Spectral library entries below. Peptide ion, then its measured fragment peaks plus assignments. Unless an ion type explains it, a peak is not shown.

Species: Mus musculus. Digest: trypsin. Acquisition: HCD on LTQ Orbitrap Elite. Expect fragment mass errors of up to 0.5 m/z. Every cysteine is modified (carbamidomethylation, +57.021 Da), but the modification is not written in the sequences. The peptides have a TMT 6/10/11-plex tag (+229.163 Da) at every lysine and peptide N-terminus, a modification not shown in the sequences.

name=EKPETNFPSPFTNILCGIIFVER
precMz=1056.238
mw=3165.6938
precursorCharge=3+
#m/e, Relative, Ion
120.1, 24.2, immonium F
175.1, 29.1, y1
359.2, 12.7, b1
403.2, 9.0, y3
471.8, 11.5, b4^2
522.3, 24.3, b5^2
550.3, 12.6, y4
579.4, 100.0, b6^2
652.9, 41.6, b7^2
663.4, 9.8, y5
716.5, 19.5, b2
744.9, 21.8, b9^2
833.5, 22.6, y7
993.6, 30.9, y8
994.6, 14.0, y8 M+1
1106.7, 38.3, y9
1107.7, 20.5, y9 M+1
1157.7, 28.5, b6
1158.8, 10.9, b6 M+1
1219.8, 11.3, y10
1276.8, 13.8, a7
1304.8, 14.0, b7
1333.8, 13.9, y11
1334.9, 10.4, y11 M+1
1434.9, 20.5, y12
1435.9, 17.1, y12 M+1
1679.1, 18.3, y14
1766.1, 10.5, y15
Match probability: 0.99

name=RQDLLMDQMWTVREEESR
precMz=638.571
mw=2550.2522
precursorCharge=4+
#m/e, Relative, Ion
104.1, 27.0, immonium M
159.1, 37.3, immonium W
175.1, 25.8, y1
244.1, 6.3, y2-18
262.2, 40.3, y2
315.2, 100.0, b3^2
391.2, 6.2, y3
428.3, 14.0, b5^2
520.3, 10.4, y4
551.3, 41.5, b7^2
612.3, 35.9, b3-17
615.3, 29.3, b8^2
629.4, 10.1, b3
649.3, 16.4, y5
725.4, 15.1, b4-17
725.9, 11.7, y11^2
742.5, 8.9, b4
783.4, 13.2, y12^2
788.4, 10.3, y6-17
848.9, 13.7, y13^2
905.5, 8.3, y14^2
962.0, 11.2, y15^2
988.5, 15.4, y8-17
Match probability: 0.99

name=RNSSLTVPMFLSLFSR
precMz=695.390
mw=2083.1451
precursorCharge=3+
#m/e, Relative, Ion
120.1, 57.4, immonium F
175.1, 56.8, y1
245.1, 40.2, y2-17
394.2, 32.9, b5^2
444.8, 47.3, b6^2
494.3, 48.2, b7^2
609.4, 65.6, y5
722.4, 37.2, y6
759.5, 33.4, a5
869.5, 81.5, y7
870.5, 42.1, y7 M+1
871.5, 42.2, b6-17
888.6, 40.4, b6
959.6, 92.7, a7
1000.6, 56.5, y8
1097.7, 100.0, y9
1098.7, 77.1, y9 M+1
Match probability: 0.99